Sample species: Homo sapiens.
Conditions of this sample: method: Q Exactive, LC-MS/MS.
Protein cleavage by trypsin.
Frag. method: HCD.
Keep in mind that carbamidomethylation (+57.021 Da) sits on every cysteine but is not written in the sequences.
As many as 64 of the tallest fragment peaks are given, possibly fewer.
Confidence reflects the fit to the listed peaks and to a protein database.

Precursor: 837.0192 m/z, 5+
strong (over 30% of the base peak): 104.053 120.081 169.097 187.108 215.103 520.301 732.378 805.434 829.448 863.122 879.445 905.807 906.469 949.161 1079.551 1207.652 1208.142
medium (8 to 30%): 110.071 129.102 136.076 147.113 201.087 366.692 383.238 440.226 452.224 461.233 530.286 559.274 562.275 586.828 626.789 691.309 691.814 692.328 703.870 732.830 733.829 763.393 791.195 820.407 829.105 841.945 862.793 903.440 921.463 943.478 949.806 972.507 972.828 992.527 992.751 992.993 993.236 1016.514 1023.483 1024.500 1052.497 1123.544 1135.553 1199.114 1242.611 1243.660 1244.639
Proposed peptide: VDPAGRYFAGTMAEETAPAVLERHQGALYSLFPDHHVK (confidence 0.90)
Elemental formula: C188H282N52O55S | Precursor mass error: +0.2 ppm | Cleavages seen: 15 of 37 | Observed mass: 4180.060 Da | Residues whose order the peaks leave open: V1-D2, P3-T11, A13-E14, P18-L28, P33-D34, H36-V37
Assignments: {"Imm-M": 104.053, "Imm-H": 110.071, "Imm-F": 120.081, "y1-H2O": 129.102, "Imm-Y": 136.076, "y1": 147.113, "PA internal": 169.097, "a2": 187.108, "AE internal": 201.087, "b2": 215.103, "y6^2": 366.692, "y3": 383.238, "y7^2": 440.226, "y4": 520.301, "b11-H2O^2": 559.274, "y6": 732.378, "b14^2": 733.829, "y21^3": 805.434, "y22^3": 829.105, "y23^3": 862.793, "y23^3 M+1": 863.122, "y7": 879.445, "y24^3": 905.807, "y26^3": 972.507, "y8": 992.527, "y9": 1079.551, "b11": 1135.553, "y21-NH3^2": 1199.114, "y21^2": 1207.652, "y10": 1242.611}